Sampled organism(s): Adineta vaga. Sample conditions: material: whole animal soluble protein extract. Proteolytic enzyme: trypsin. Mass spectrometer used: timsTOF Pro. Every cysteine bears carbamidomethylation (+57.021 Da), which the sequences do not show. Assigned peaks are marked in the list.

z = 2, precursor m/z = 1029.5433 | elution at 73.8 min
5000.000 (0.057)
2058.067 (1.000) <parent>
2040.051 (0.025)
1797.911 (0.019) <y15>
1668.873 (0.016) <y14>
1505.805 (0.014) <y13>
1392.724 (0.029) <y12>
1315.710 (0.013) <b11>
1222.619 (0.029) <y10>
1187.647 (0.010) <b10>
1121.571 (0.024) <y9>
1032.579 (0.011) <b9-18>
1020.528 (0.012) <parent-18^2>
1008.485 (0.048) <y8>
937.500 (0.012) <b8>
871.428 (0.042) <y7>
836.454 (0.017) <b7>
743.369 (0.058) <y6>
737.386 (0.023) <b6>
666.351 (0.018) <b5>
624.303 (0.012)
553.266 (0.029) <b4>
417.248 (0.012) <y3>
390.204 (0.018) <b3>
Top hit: LFEYIAVTLHQPNDLER [near certain]
Calculated monoisotopic mass: 2057.0582 Da
Error: +6.7 ppm
Share of listed intensity explained: 94%
Cleavages seen: 11 of 16
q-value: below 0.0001
Precursor neutral mass: 2057.072 Da
Stretches of unproven order: L1-F2, P12-D14, L15-R17